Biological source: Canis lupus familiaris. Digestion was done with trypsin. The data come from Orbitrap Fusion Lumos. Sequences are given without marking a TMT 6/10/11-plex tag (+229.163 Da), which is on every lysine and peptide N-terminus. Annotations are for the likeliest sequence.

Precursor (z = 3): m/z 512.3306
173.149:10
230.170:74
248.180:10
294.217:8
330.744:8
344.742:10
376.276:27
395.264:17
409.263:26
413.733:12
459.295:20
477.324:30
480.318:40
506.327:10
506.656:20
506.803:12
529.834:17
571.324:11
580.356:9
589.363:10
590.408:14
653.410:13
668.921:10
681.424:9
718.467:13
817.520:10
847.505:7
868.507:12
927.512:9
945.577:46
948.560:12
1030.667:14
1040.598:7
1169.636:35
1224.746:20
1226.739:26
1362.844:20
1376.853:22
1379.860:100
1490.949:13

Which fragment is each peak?
230.170: cleaved tag | 945.577: b4 | 477.324: y2 | 376.276: y1 | 409.263: b3^2+ | 506.656: prec-17^3+ | 529.834: b5^2+ | 590.408: y3 | 718.467: y4 | 948.560: y6 | 344.742: b2^2+ | 506.327: prec-18^3+ | 817.520: b3 | 580.356: b6^2+ | 294.217: b1^2+ | 847.505: y5

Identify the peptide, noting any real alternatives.
KTEQITK
Chance of being right: 99%

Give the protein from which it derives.
GIT ArfGAP 2 (GIT2, A0A8C0P3T1), residues 646 to 652.

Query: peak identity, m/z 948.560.
Identity of m/z 948.560: y6 - the last 6 residues (TEQITK), charge 1+.

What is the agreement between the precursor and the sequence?
Error +0.1 ppm vs. calculated m/z 512.3306.

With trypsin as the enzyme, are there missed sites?
Missed after K1; count 1.